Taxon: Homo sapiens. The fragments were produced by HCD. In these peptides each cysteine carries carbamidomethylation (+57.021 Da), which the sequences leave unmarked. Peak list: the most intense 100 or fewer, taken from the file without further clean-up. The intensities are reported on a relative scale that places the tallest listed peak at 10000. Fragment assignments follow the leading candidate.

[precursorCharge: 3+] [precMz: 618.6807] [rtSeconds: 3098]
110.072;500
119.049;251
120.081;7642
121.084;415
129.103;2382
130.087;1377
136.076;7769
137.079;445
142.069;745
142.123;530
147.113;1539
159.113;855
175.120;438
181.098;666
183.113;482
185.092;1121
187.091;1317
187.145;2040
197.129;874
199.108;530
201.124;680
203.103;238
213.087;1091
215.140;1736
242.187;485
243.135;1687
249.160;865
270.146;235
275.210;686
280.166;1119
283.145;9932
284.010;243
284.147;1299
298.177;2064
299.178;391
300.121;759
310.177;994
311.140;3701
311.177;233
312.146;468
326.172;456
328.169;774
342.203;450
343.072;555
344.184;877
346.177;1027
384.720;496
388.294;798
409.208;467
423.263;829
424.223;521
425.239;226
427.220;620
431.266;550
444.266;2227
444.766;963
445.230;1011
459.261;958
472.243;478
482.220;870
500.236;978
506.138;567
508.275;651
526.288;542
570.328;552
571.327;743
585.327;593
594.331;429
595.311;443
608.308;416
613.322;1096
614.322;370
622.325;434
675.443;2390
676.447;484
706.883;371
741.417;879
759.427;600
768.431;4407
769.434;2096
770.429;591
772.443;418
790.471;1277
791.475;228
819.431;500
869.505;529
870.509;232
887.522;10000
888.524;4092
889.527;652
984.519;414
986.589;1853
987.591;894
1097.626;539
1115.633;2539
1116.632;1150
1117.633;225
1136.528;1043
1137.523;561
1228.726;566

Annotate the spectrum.
* 147.113 = y1
* 275.210 = y2
* 388.294 = y3
* 675.443 = y6
* 790.471 = y7
* 887.522 = y8
* 444.266 = y8²⁺
* 986.589 = y9
* 1115.633 = y10
* 1228.726 = y11
* 311.140 = b2
* 424.223 = b3
* 129.103 = y1-H2O
* 130.087 = y1-NH3
* 869.505 = y8-H2O
* 1097.626 = y10-H2O
* 608.308 = b5-H2O
* 283.145 = a2
* 183.113 = internal SI-H2O
* 185.092 = internal PD-CO
* 187.145 = internal IT-CO
* 197.129 = internal VP
* 201.124 = internal SI
* 203.103 = internal TT
* 213.087 = internal PD
* 215.140 = internal IT
* 242.187 = internal LK
* 243.135 = internal IE
* 300.121 = internal PDS
* 326.172 = internal EVP
* 342.203 = internal IEV
* 344.184 = internal TIE
* 445.230 = internal TTIE
* 500.236 = internal PDSSI
* 613.322 = internal PDSSIL
* 120.081 = imm. F
* 136.076 = imm. Y
* 121.084 = imm. F iso1
* 137.079 = imm. Y iso1
* 284.147 = a2 iso1
* 312.146 = b2 iso1
* 444.766 = y8²⁺ iso1
* 614.322 = internal PDSSIL iso1
* 676.447 = y6 iso1
* 791.475 = y7 iso1
* 870.509 = y8-H2O iso1
* 888.524 = y8 iso1
* 889.527 = y8 iso2
* 987.591 = y9 iso1
* 1116.632 = y10 iso1
* 1117.633 = y10 iso2

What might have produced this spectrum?
* FYITTIEVPDSSILKK, probability 0.99

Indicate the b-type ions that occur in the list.
b2 and b3.

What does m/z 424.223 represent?
m/z 424.223: b3, the first 3 residues (FYI), charge 1+.

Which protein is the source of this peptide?
DENN domain-containing protein 10 (DENND10, Q8TCE6), residues 69 to 84.

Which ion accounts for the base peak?
m/z 887.522: y8, the last 8 residues (PDSSILKK), charge 1+.